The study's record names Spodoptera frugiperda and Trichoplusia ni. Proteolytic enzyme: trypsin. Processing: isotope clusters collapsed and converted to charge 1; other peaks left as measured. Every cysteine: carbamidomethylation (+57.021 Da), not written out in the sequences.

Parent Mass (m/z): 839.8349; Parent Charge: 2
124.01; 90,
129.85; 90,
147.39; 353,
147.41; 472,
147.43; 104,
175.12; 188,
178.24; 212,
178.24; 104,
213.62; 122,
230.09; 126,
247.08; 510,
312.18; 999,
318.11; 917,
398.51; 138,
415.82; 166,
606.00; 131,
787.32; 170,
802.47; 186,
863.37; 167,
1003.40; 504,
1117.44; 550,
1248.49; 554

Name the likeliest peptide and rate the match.
MDALMNTDNDMDHR
Probability correct: 99%

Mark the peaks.
175.12 y1, 247.08 b2, 312.18 y2, 318.11 b3, 787.32 y6, 1003.40 y8, 1117.44 y9, 1248.49 y10

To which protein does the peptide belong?
Uncharacterized protein DDB_G0284459-like isoform X1 (LOC113502792, A0A7E5WHX9, Trichoplusia ni), residues 333 to 346.

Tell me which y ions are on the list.
y1, y2, y6, y8, y9 and y10.